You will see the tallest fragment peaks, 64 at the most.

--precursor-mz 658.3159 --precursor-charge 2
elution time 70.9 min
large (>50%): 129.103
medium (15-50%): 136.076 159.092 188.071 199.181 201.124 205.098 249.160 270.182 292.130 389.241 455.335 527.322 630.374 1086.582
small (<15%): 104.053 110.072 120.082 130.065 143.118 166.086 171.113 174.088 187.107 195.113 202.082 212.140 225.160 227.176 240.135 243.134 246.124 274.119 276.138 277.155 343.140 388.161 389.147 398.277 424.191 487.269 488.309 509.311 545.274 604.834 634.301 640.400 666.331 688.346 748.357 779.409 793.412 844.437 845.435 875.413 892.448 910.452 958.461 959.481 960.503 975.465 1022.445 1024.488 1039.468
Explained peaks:
104.053,immonium M
136.076,immonium Y
159.092,immonium W
205.098,y1
249.160,a2
274.119,y2-H2O
277.155,b2
292.130,y2
388.161,y3-H2O
389.147,y3-NH3
424.191,b3
666.331,b6
779.409,b7
875.413,y8-NH3
892.448,y8
910.452,b8
960.503,b9-CH4SO
1022.445,y9-NH3
1024.488,b9
1039.468,y9
Sequence: LYM(+15.99)KGGLMNSW, probability 0.99
Calculated monoisotopic mass: 1314.6101 Da; Share of listed intensity explained: 28%; Bond coverage: 7 of 10; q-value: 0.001; Organism: Homo sapiens; Neutral mass: 1314.617 Da; Residues the ladder does not order: L1-Y2, K4-G6

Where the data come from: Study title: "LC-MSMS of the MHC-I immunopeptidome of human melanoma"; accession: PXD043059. The origin of the sample is Homo sapiens. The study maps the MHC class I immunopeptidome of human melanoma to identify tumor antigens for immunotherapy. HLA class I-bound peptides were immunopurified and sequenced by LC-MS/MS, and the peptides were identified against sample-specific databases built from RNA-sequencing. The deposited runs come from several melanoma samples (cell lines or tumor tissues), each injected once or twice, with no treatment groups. The sample: extract: MHC class I immunoprecipitated peptides. No protease was used to prepare these peptides. Acquisition instrument: orbitrap.